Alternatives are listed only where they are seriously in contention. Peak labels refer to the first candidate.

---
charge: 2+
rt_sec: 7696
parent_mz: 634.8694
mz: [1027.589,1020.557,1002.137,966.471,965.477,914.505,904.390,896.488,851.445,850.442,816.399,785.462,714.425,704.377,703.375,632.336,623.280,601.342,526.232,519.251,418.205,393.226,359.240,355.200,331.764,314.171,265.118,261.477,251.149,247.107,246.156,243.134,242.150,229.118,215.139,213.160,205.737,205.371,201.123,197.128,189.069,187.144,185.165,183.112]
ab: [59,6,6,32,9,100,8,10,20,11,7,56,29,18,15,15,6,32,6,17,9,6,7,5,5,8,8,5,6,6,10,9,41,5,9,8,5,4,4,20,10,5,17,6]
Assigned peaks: 246.16 [y2 +AR] | 359.24 [y3 +I] | 601.34 [y5 +NQ] | 714.43 [y6 +L] | 785.46 [y7 +A] | 914.51 [y8 +E] | 1027.59 [y9 +I] | 242.15 [b3 +AAV] | 896.49 [y8-H2O] | 185.17 [internal-VI-CO] | 213.16 [internal-VI] | 215.14 [internal-IE-CO] | 243.13 [internal-IE] | 314.17 [internal-IEA]
Peptide call: AAVIEALNQIAR
How sure: 0.99
Modifications: none
Precursor error: -0.5 ppm
Explained intensity: 58%
Bond coverage: 7 of 11
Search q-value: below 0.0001
Protein: DNA-dependent ATPase, SNF2 family protein (CT0906, Q8KDY8)
Position in protein: 174-185
Neutral mass: 1267.724 Da
Likely also present: GMIDFAITGADR, charge 2, m/z 633.81; its peaks: 189.07 [b2] | 418.21 [y4] | 519.25 [y5] | 632.34 [y6] | 703.38 [y7] | 850.44 [y8]

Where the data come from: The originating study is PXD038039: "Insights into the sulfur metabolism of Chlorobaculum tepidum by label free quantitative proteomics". In terms of species, the sample is from Chlorobaculum tepidum TLS. Label-free proteomics of the green sulfur bacterium Chlorobaculum tepidum at different metabolic states: sulfur production (10 h), start (20 h) and end (40 h) of sulfur consumption after incubation. Whole cell lysates and purified extracellular sulfur globules were analysed. The sample: material: whole cell lysate; time: 20 hours post incubation. Digestion was done with trypsin. Spectra were acquired by HCD fragmentation.